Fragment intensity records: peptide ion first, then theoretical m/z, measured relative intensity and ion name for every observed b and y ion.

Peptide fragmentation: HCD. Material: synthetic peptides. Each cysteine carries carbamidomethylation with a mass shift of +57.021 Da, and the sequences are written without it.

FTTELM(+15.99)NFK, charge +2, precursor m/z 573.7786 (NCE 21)
147.113 ... 0.05 [y(1)]
249.123 ... 0.58 [b(2)]
294.181 ... 0.03 [y(2)]
350.171 ... 0.01 [b(3)]
408.224 ... 0.06 [y(3)]
449.721 ... 0.30 [y(7)++]
479.214 ... 0.07 [b(4)]
500.244 ... 0.12 [y(8)++]
555.260 ... 0.17 [y(4)]
592.298 ... 0.03 [b(5)]
668.344 ... 0.25 [y(5)]
739.333 ... 0.02 [b(6)]
797.386 ... 0.22 [y(6)]
853.376 ... 0.01 [b(7)]
898.434 ... 1.00 [y(7)]
999.482 ... 0.14 [y(8)]

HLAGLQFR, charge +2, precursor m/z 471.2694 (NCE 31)
175.119 ... 0.06 [y(1)]
251.150 ... 0.44 [b(2)]
322.187 ... 0.04 [y(2)]
379.209 ... 0.01 [b(4)]
450.246 ... 0.02 [y(3)]
492.293 ... 0.01 [b(5)]
563.330 ... 0.02 [y(4)]
620.352 ... 0.18 [y(5)]
691.389 ... 1.00 [y(6)]
767.420 ... 0.01 [b(7)]
804.473 ... 0.46 [y(7)]

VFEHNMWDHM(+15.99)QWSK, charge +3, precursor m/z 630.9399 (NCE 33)
147.113 ... 0.85 [y(1)]
234.145 ... 0.98 [y(2)]
247.144 ... 1.00 [b(2)]
376.187 ... 0.11 [b(3)]
416.692 ... 0.38 [y(6)++]
420.224 ... 0.52 [y(3)]
474.206 ... 0.09 [y(7)++]
513.246 ... 0.17 [b(4)]
548.283 ... 0.25 [y(4)]
567.245 ... 0.11 [y(8)++]
598.751 ... 0.23 [b(9)++]
627.289 ... 0.21 [b(5)]
632.766 ... 0.11 [y(9)++]
672.268 ... 0.16 [b(10)++]
689.787 ... 0.28 [y(10)++]
695.318 ... 0.33 [y(5)]
736.298 ... 0.18 [b(11)++]
758.316 ... 0.75 [y(11)++]
758.329 ... 0.75 [b(6)]
822.838 ... 0.34 [y(12)++]
829.337 ... 0.03 [b(12)++]
832.377 ... 0.33 [y(6)]
896.372 ... 0.22 [y(13)++]
944.408 ... 0.05 [b(7)]
947.404 ... 0.20 [y(7)]
1059.435 ... 0.20 [b(8)]
1133.483 ... 0.17 [y(8)]
1196.494 ... 0.04 [b(9)]
1264.524 ... 0.10 [y(9)]
1378.567 ... 0.08 [y(10)]

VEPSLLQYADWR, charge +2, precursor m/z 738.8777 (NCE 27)
175.119 ... 0.01 [y(1)]
229.118 ... 0.12 [b(2)]
326.171 ... 0.01 [b(3)]
361.198 ... 0.23 [y(2)]
413.203 ... 0.01 [b(4)]
419.696 ... 0.01 [y(6)++]
476.225 ... 0.03 [y(3)]
526.287 ... 0.02 [b(5)]
532.780 ... 0.01 [y(8)++]
547.262 ... 0.05 [y(4)]
576.296 ... 0.01 [y(9)++]
624.822 ... 1.00 [y(10)++]
639.371 ... 0.02 [b(6)]
689.344 ... 0.01 [y(11)++]
710.326 ... 0.12 [y(5)]
767.430 ... 0.01 [b(7)]
838.384 ... 0.16 [y(6)]
930.493 ... 0.01 [b(8)]
951.468 ... 0.14 [y(7)]
1001.530 ... 0.01 [b(9)]
1064.552 ... 0.05 [y(8)]
1116.557 ... 0.01 [b(10)]
1151.584 ... 0.04 [y(9)]
1248.637 ... 0.18 [y(10)]
1377.680 ... 0.01 [y(11)]

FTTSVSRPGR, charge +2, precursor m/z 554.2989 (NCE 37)
175.119 ... 1.00 [y(1)]
249.123 ... 0.49 [b(2)]
286.667 ... 0.14 [y(5)++]
329.193 ... 0.62 [y(3)]
379.717 ... 0.10 [y(7)++]
430.241 ... 0.49 [y(8)++]
480.765 ... 0.83 [y(9)++]
572.326 ... 0.25 [y(5)]
758.427 ... 0.20 [y(7)]
779.405 ... 0.18 [b(7)]
859.474 ... 0.34 [y(8)]
933.479 ... 0.18 [b(9)]
960.522 ... 0.12 [y(9)]

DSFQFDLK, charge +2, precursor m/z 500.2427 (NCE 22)
147.113 ... 0.19 [y(1)]
203.066 ... 0.49 [b(2)]
260.197 ... 0.37 [y(2)]
325.679 ... 0.03 [y(5)++]
350.135 ... 0.08 [b(3)]
375.224 ... 0.16 [y(3)]
399.213 ... 0.76 [y(6)++]
442.729 ... 0.10 [y(7)++]
478.193 ... 0.12 [b(4)]
522.292 ... 0.76 [y(4)]
625.262 ... 0.04 [b(5)]
650.351 ... 0.97 [y(5)]
740.289 ... 0.07 [b(6)]
797.419 ... 1.00 [y(6)]
853.373 ... 0.03 [b(7)]
884.451 ... 0.02 [y(7)]

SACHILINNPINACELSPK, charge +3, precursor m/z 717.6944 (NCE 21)
147.113 ... 0.05 [y(1)]
159.076 ... 0.02 [b(2)]
244.166 ... 0.18 [y(2)]
331.198 ... 0.19 [y(3)]
444.282 ... 0.03 [y(4)]
455.234 ... 0.04 [b(8)++]
459.721 ... 0.05 [y(8)++]
512.256 ... 0.45 [b(9)++]
560.782 ... 0.45 [b(10)++]
564.790 ... 0.54 [y(10)++]
569.250 ... 0.04 [b(5)]
573.324 ... 0.03 [y(5)]
617.324 ... 0.15 [b(11)++]
621.811 ... 0.09 [y(11)++]
674.346 ... 0.08 [b(12)++]
678.832 ... 0.04 [y(12)++]
682.334 ... 0.13 [b(6)]
709.864 ... 0.16 [b(13)++]
733.355 ... 0.13 [y(6)]
735.375 ... 0.03 [y(13)++]
795.418 ... 0.15 [b(7)]
804.392 ... 0.23 [y(7)]
854.401 ... 0.05 [b(15)++]
909.461 ... 0.11 [b(8)]
910.943 ... 0.04 [b(16)++]
918.435 ... 1.00 [y(8)]
954.459 ... 0.07 [b(17)++]
1023.504 ... 0.44 [b(9)]
1031.519 ... 0.09 [y(9)]
1128.572 ... 0.19 [y(10)]
1233.641 ... 0.04 [b(11)]